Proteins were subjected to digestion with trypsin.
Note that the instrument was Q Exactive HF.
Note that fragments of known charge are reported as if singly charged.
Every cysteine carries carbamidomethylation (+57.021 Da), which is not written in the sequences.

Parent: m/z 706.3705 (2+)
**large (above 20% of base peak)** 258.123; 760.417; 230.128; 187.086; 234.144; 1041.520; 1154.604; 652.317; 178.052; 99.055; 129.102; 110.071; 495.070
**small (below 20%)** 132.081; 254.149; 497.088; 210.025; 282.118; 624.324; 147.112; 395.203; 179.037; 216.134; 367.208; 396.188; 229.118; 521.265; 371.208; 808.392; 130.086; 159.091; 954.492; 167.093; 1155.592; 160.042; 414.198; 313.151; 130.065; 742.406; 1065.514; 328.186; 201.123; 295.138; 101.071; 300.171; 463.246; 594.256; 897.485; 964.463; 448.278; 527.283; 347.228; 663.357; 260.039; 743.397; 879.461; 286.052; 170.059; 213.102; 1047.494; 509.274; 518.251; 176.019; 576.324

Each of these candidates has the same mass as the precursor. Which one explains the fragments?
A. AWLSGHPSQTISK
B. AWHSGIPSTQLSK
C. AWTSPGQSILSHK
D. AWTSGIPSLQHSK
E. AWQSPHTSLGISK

Result: A, AWLSGHPSQTISK.

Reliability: secure, 99%
Ion assignments: 101.071 = imm(Q); 110.071 = imm(H); 129.102 = y1-18; 130.086 = y1-17; 147.112 = y1; 159.091 = imm(W); 201.123 = LS internal; 216.134 = y2-18; 230.128 = a2; 234.144 = y2; 258.123 = b2; 282.118 = SGH internal; 295.138 = PSQ-18 internal; 300.171 = WL internal; 313.151 = PSQ internal; 347.228 = y3; 371.208 = b3; 395.203 = LSGH internal; 414.198 = PSQT internal; 448.278 = y4; 521.265 = y10^2; 527.283 = PSQTI internal; 624.324 = b12-18^2; 652.317 = b6; 663.357 = y6; 742.406 = y7-18; 743.397 = y7-17; 760.417 = y7; 879.461 = y8-18; 897.485 = y8; 954.492 = y9; 964.463 = b9; 1041.520 = y10; 1047.494 = b10-18; 1065.514 = b10; 1154.604 = y11